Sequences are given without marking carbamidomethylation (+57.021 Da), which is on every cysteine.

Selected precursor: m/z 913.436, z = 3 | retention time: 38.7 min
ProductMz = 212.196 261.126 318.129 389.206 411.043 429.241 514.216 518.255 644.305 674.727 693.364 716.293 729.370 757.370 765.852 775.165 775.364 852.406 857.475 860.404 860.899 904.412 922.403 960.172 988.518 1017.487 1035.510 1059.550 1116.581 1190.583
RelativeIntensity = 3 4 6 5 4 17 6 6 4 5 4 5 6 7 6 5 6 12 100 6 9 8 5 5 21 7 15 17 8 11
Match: TTDVTGSIM(ox)LPEGTEMAMPGDNITIK - fairly confident
Modifications: oxidation on M9 | Calculated mass: 2737.2860 Da | Share of listed intensity explained: 75% | Bonds covered: 8 of 25 | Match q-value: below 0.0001 | Protein: Elongation factor Tu (tuf, A0A0D8FWX0) | Stretches of unproven order: T1-D3, V4-T5, G6-M9, P11-E15, P19-K26
Peak annotations: 261.126 is internal IM(ox), 318.129 is b3, 429.241 is y8²⁺, 514.216 is internal PEGTE, 518.255 is b5, 757.370 is b8-H2O, 852.406 is y16²⁺, 857.475 is y8, 904.412 is b9-H2O, 922.403 is b9, 988.518 is y9, 1017.487 is b10-H2O, 1035.510 is b10, 1059.550 is y10, 1190.583 is y11

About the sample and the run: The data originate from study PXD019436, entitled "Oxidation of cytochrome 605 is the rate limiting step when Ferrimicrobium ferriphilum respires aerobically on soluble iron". Derived from Ferrimicrobium acidiphilum DSM 19497. The sample: strain: DSM 19497; material: cells. Digested with trypsin. MS2 spectra: HCD, acquired on Orbitrap Fusion.